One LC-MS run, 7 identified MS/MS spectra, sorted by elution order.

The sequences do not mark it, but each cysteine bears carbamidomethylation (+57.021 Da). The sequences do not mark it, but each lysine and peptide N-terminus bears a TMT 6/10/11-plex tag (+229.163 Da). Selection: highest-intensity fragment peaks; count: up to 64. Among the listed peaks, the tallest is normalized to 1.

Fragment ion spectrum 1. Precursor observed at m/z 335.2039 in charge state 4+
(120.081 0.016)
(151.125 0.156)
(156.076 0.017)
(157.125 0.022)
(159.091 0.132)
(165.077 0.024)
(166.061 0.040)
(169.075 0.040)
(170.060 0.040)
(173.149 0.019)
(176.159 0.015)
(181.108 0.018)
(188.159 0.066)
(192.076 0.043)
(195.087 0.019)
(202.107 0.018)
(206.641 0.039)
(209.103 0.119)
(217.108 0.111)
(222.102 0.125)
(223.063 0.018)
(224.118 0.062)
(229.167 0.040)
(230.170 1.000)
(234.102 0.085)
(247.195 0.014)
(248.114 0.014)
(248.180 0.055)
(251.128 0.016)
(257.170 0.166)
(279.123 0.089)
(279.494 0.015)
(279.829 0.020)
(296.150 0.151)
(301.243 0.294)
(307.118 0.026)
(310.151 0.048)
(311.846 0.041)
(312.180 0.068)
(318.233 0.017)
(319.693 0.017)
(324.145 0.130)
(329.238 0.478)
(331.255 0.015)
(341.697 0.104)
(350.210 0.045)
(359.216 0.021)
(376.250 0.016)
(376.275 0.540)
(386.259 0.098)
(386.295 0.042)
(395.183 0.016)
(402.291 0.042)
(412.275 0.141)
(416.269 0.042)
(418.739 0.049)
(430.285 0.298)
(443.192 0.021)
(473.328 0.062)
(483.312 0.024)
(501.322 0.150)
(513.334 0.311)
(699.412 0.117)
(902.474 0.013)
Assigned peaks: imm. W = 159.091, int AH-28 = 181.108, int AH = 209.103, whole tag = 230.170, y2^2 = 257.170, y4^3 = 279.494, y4^3 M+1 = 279.829, int HW-28 = 296.150, a1 = 301.243, int TAH = 310.151, b4^2 = 319.693, int HW = 324.145, b1 = 329.238, y3-17^2 = 341.697, y3^2 = 350.210, y1 = 376.275, int AHW = 395.183, a2 = 402.291, b2-18 = 412.275, y4^2 = 418.739, b2 = 430.285, a3 = 473.328, b3-18 = 483.312, b3 = 501.322, y2 = 513.334, y3 = 699.412
Proposed peptide: VTAHWHK picked at isotope +1 (confidence 0.99)
Residues the ladder does not order: none

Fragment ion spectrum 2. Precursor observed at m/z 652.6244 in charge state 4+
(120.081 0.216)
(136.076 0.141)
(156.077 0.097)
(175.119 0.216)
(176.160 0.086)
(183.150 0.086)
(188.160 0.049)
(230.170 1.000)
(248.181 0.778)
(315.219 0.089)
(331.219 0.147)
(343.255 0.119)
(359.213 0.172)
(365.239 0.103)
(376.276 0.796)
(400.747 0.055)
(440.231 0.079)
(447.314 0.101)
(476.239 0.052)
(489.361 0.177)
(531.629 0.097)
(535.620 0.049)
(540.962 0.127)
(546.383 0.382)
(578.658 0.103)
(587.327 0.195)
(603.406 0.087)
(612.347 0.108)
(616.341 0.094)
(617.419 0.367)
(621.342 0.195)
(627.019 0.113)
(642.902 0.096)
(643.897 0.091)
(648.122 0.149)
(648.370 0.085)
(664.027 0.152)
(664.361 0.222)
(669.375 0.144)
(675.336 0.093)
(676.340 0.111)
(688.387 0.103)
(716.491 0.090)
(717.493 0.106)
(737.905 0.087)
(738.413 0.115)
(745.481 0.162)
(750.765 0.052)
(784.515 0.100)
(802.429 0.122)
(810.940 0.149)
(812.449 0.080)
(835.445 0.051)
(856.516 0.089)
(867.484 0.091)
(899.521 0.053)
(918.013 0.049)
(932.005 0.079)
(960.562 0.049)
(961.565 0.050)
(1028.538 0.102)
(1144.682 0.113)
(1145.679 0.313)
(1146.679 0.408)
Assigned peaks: whole tag = 230.170, a1 = 331.219, b1 = 359.213, y1 = 376.276, y2 = 489.361, b12^3 = 540.962, y3 = 546.383, b13^3 = 578.658, y4 = 617.419, b14^3 = 621.342, prec-17^4 = 648.122, prec-17^4 M+1 = 648.370, b15^3 = 664.027, b15^3 M+1 = 664.361, b10-17^2 = 669.375, b11-17^2 = 737.905, b11-17^2 M+1 = 738.413, y5 = 745.481, b12-17^2 = 802.429, b12^2 = 810.940, y6-17 = 856.516, b13^2 = 867.484, b6 = 899.521
Proposed peptide: ELRAEAERLGHELQQAGLK picked at isotope +1 (confidence 0.95)
Residues the ladder does not order: L2-A6, E7-E12

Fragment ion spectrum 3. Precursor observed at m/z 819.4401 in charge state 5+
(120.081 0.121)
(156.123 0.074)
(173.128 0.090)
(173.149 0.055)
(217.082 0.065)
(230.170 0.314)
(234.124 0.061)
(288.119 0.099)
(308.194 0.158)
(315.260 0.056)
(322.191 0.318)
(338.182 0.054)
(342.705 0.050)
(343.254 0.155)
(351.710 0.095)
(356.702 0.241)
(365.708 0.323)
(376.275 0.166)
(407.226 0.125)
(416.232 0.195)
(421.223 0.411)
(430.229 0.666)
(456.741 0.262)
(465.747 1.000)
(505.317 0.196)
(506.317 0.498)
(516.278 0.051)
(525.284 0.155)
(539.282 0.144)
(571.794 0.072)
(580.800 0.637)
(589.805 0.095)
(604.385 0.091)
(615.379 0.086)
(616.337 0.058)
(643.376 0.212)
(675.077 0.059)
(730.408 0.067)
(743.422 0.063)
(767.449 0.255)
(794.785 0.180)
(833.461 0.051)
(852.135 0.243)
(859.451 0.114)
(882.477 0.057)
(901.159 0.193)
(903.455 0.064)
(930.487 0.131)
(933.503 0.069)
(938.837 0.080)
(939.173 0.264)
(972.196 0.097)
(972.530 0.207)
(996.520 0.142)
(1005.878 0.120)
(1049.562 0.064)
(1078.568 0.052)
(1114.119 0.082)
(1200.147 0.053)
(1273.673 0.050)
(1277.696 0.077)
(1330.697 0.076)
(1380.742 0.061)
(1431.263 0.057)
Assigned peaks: imm. F = 120.081, int SE = 217.082, whole tag = 230.170, int SEA = 288.119, a1 = 315.260, b3^2 = 322.191, b1 = 343.254, b4-18^2 = 356.702, b4^2 = 365.708, y1 = 376.275, b5-18^2 = 421.223, b5^2 = 430.229, b6-18^2 = 456.741, b6^2 = 465.747, y2 = 505.317, b2 = 506.317, b7^2 = 539.282, b8-18^2 = 580.800, b8^2 = 589.805, y3 = 604.385, a3 = 615.379, b3 = 643.376, y11^3 = 675.077, b4 = 730.408, y4 = 767.449, y14^3 = 794.785, y16^3 = 852.135, b5 = 859.451, y5 = 882.477, y17^3 = 901.159, b6 = 930.487, y18^3 = 939.173, y19^3 = 972.196, y19^3 M+1 = 972.530, y6 = 996.520, y20^3 = 1005.878
Proposed peptide: LYHSEAFTVNFGDTEEAKKQINDYVEK picked at isotope +1 (confidence 0.90) / LYHSEAFTVN(deam)FGDTEEAKKQINDYVEK (confidence 0.05)
The 1 Da shift has two readings: isotope or deamidation.
Residues the ladder does not order: G12-D13, T14-E16, A17-I21

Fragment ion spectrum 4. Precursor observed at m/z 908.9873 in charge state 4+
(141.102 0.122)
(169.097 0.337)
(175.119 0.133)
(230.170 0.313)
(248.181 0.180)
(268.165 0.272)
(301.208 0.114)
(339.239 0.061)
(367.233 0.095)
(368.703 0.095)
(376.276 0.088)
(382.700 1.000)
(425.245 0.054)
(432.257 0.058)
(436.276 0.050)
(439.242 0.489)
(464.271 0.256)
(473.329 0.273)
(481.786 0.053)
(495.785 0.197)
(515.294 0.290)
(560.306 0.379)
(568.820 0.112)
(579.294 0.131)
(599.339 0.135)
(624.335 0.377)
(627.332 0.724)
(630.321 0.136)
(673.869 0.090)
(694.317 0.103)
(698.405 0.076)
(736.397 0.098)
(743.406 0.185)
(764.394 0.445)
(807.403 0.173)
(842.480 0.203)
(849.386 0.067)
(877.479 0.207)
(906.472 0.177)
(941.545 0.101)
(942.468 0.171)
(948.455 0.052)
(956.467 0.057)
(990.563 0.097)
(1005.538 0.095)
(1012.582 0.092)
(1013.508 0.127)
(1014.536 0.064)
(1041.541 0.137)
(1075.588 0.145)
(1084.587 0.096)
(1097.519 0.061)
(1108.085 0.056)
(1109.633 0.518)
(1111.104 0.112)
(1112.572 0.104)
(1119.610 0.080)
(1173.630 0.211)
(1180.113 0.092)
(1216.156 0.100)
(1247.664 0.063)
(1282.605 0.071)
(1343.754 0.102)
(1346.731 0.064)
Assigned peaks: int AP-28 = 141.102, int AP = 169.097, y1 = 175.119, whole tag = 230.170, int VAP = 268.165, b1 = 301.208, int VPAV = 367.233, b4^2 = 382.700, y4 = 432.257, a2 = 436.276, b5^2 = 439.242, b2 = 464.271, b6^2 = 495.785, y5-64 = 515.294, b7^2 = 560.306, y5 = 579.294, a3 = 599.339, b8^2 = 624.335, b3 = 627.332, y6-64 = 630.321, b9^2 = 673.869, y6 = 694.317, a4 = 736.397, y7-64 = 743.406, b4 = 764.394, y7 = 807.403, b5 = 877.479, y8 = 906.472, y9-64 = 941.545, b6 = 990.563, y9 = 1005.538, y10-64 = 1012.582, y11-64 = 1109.633, b7 = 1119.610, y11 = 1173.630, b17^2 = 1180.113, b8 = 1247.664, b9 = 1346.731
Proposed peptide: AYYHLLEQVAPKGDEEGVPAVVIDM(ox)SGLR picked at isotope +2 (confidence 0.99)
Residues the ladder does not order: A10-G17, P19-A20, S26-L28

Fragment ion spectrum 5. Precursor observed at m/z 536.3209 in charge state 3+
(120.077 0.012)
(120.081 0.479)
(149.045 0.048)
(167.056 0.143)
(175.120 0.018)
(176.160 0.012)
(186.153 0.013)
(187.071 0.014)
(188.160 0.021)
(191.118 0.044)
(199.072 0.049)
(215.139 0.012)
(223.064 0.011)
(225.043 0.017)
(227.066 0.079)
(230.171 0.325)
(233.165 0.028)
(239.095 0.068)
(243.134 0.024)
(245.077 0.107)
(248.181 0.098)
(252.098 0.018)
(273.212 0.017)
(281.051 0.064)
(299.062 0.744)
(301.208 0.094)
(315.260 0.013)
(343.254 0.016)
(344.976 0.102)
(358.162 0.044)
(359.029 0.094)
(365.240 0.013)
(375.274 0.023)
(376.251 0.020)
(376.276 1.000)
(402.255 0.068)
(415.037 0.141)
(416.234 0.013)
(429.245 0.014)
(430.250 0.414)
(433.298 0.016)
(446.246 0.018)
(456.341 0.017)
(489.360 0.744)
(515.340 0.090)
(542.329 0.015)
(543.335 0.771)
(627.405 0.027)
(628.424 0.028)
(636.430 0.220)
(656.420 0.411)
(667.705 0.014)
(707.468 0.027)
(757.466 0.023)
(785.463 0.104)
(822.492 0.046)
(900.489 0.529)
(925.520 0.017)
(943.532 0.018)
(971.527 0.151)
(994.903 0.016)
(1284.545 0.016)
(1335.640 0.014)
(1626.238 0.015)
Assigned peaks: imm. F = 120.081, int DA = 187.071, int EL-28 = 215.139, int ED-18 = 227.066, whole tag = 230.171, int EL = 243.134, int ED = 245.077, a1 = 273.212, b1 = 301.208, int LED = 358.162, y1 = 376.276, a2 = 402.255, b2 = 430.250, y2 = 489.360, a3 = 515.340, b3 = 543.335, a4 = 628.424, y3 = 636.430, b4 = 656.420, y4 = 707.468, a5 = 757.466, b5 = 785.463, y5 = 822.492, b6 = 900.489, a7 = 943.532, b7 = 971.527
Proposed peptide: AELLEDAFLK (confidence 0.99)
Residues the ladder does not order: none

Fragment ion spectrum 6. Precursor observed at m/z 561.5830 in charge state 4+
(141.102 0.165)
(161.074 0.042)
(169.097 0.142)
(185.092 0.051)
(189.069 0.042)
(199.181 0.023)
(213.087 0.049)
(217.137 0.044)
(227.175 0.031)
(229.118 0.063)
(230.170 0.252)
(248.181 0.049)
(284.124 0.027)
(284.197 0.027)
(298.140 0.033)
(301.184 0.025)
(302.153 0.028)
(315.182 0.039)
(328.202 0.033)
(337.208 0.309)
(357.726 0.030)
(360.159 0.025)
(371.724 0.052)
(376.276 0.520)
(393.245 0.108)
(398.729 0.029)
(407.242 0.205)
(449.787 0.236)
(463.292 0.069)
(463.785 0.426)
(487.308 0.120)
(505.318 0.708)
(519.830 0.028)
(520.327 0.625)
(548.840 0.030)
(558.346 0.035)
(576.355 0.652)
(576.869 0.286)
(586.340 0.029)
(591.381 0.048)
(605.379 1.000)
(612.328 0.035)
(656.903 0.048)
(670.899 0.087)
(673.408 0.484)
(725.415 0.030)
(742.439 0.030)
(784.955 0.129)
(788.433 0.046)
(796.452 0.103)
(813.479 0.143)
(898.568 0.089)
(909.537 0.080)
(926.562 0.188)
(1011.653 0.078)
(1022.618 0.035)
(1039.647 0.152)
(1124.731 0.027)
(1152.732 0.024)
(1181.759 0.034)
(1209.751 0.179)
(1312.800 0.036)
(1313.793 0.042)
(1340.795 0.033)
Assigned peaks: int PA-28 = 141.102, int GM-28 = 161.074, int PA = 169.097, int DP-28 = 185.092, int GM = 189.069, int IL-28 = 199.181, int DP = 213.087, int IL = 227.175, int LD = 229.118, whole tag = 230.170, int DPA = 284.124, int LLG = 284.197, int PAE = 298.140, int LGM = 302.153, b3^2 = 315.182, y4-18^2 = 328.202, y4^2 = 337.208, int MLD = 360.159, b4^2 = 371.724, y1 = 376.276, b5-17^2 = 398.729, b5^2 = 407.242, b6^2 = 463.785, y2-18 = 487.308, y2 = 505.318, b7^2 = 520.327, y3-18 = 558.346, y3 = 576.355, b8^2 = 576.869, b9^2 = 605.379, b3-17 = 612.328, b10^2 = 670.899, y4 = 673.408, b4-17 = 725.415, b4 = 742.439, b12^2 = 784.955, y5 = 788.433, b5-17 = 796.452, b5 = 813.479, a6 = 898.568, b6-17 = 909.537, b6 = 926.562, a7 = 1011.653, b7-17 = 1022.618, b7 = 1039.647, a8 = 1124.731, b8 = 1152.732, a9 = 1181.759, b9 = 1209.751, a10 = 1312.800, a10 M+1 = 1313.793, b10 = 1340.795
Proposed peptide: NRELAILLGMLDPAEK picked at isotope +2 (confidence 0.99)
Residues the ladder does not order: N1-E3

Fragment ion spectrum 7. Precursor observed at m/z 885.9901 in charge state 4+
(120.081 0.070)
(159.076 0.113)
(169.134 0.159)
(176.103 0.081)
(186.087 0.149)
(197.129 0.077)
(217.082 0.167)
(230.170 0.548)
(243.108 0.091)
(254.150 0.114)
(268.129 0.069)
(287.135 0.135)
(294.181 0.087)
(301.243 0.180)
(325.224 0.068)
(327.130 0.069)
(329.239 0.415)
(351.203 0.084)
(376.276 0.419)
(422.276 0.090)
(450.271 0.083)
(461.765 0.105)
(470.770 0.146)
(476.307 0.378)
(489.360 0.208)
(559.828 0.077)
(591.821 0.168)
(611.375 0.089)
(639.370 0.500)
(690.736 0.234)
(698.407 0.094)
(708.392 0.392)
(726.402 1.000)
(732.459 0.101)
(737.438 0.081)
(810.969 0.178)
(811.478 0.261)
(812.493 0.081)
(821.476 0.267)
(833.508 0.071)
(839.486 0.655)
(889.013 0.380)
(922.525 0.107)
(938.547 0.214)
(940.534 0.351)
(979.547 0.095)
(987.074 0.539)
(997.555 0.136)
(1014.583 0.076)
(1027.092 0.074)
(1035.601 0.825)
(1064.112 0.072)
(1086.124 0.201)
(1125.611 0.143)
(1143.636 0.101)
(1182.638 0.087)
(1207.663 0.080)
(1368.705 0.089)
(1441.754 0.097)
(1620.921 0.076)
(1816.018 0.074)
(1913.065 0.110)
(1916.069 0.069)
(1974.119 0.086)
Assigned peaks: imm. F = 120.081, int TG = 159.076, int PV-28 = 169.134, int GQ = 186.087, int PV = 197.129, int DT = 217.082, whole tag = 230.170, int GQG = 243.108, int PVG = 254.150, int TGQ = 287.135, int PPV = 294.181, a1 = 301.243, b1 = 329.239, int PPVG = 351.203, y1 = 376.276, int PPVGV = 450.271, b2 = 476.307, y2 = 489.360, y7^2 = 559.828, a3 = 611.375, b3 = 639.370, y16^3 = 690.736, a4 = 698.407, b4-18 = 708.392, b4 = 726.402, y4 = 732.459, y10^2 = 737.438, y11^2 = 810.969, y11^2 M+1 = 811.478, b5-18 = 821.476, y5 = 833.508, b5 = 839.486, y13^2 = 889.013, b6-18 = 922.525, y14^2 = 938.547, b6 = 940.534, b7-18 = 979.547, y15^2 = 987.074, b7 = 997.555, y16-17^2 = 1027.092, y16^2 = 1035.601, y17^2 = 1086.124, b8 = 1125.611, y18^2 = 1143.636, b9 = 1182.638, y20^2 = 1207.663, b11 = 1368.705, y11 = 1620.921
Proposed peptide: VFYSITGQGADTPPVGVFIIERETGWLK picked at isotope +2 (confidence 0.99)
Residues the ladder does not order: G16-V17, I19-E21, R22-E23, G25-W26

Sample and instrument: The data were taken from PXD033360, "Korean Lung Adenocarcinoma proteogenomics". The sample analysed here came from Homo sapiens. The sample: material: lung tissue; clinical group: never-smoker lung adenocarcinoma without EGFR or ALK alteration; extract: tryptic peptides, high-pH reversed-phase fraction, global proteome; fraction: 20. Enzymatic digestion was performed using trypsin. MS/MS on Q Exactive, fragmentation by HCD.